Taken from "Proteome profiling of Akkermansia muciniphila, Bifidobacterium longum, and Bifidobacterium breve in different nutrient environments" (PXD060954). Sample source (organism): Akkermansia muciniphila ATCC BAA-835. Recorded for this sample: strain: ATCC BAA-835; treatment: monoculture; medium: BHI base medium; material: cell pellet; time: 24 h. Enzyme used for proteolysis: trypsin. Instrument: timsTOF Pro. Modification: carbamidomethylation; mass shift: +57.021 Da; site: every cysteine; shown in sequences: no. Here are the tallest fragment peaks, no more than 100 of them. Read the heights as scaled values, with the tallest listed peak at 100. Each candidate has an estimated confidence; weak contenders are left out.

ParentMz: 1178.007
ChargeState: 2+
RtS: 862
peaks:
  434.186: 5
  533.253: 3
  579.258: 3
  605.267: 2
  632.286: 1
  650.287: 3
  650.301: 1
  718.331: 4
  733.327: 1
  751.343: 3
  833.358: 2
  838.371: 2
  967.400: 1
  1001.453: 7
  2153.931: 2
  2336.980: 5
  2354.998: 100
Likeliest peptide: AMGFATATSEESGNPADNAVDGDK
Assignment confidence: good
Not ruled out: none
Modifications: none | Calculated monoisotopic mass: 2353.9968 Da | Source protein: Glycoside hydrolase family 2 sugar binding (Amuc_0290, B2UMS6) | Residues: 57-80 | Order not fixed by the main ion series: A1-T6, E11-N14, P15-A16, N18-A19, D21-K24
Fragment assignments: 434.186 y4+, 533.253 y5+, 579.258 b6+, 632.286 b7-H2O+, 650.301 b7+, 718.331 y7+, 733.327 b8-H2O+, 751.343 b8+, 833.358 y8+, 838.371 b9+, 967.400 b10+, 1001.453 y10+, 2354.998 p+